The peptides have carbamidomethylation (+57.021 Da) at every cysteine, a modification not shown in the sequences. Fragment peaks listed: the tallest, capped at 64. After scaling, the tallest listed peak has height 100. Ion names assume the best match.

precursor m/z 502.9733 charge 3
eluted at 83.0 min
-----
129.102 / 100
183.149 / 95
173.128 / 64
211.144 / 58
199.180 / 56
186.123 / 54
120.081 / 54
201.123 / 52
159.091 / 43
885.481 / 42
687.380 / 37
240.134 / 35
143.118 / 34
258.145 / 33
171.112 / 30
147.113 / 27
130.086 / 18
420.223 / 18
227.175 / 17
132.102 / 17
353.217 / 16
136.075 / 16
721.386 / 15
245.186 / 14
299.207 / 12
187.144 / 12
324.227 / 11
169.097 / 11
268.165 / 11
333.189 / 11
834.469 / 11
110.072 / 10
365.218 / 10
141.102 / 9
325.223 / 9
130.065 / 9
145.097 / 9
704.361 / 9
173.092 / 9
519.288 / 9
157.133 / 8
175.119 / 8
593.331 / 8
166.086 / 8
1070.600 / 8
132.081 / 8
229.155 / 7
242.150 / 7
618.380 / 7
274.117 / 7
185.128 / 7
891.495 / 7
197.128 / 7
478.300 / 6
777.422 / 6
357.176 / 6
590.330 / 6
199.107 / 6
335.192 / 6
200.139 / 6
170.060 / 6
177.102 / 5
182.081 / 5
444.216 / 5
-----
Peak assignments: 129.102 is y1-H2O | 130.086 is y1-NH3 | 147.113 is y1 | 159.091 is immonium W | 183.149 is a2 | 211.144 is b2 | 240.134 is internal-AVS-H2O | 258.145 is internal-AVS | 268.165 is internal-PAV | 299.207 is internal-IGK | 324.227 is b3 | 333.189 is y2 | 335.192 is y6-H2O 2+ | 420.223 is y3 | 519.288 is y4 | 590.330 is y5 | 687.380 is y6 | 885.481 is y8 | 1070.600 is y10
Proposed peptide: IPIIGKPTPAVSWK
Probability: 99%
Modified residues: none
Formula: C73H119N17O17
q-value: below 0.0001
Taxon: Danio rerio

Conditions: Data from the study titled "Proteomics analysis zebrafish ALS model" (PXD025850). The sample under study is from Danio rerio. Experimental condition: material: whole larvae; time: 6 days post fertilization. For digestion, trypsin was used. Acquisition was done on Q Exactive.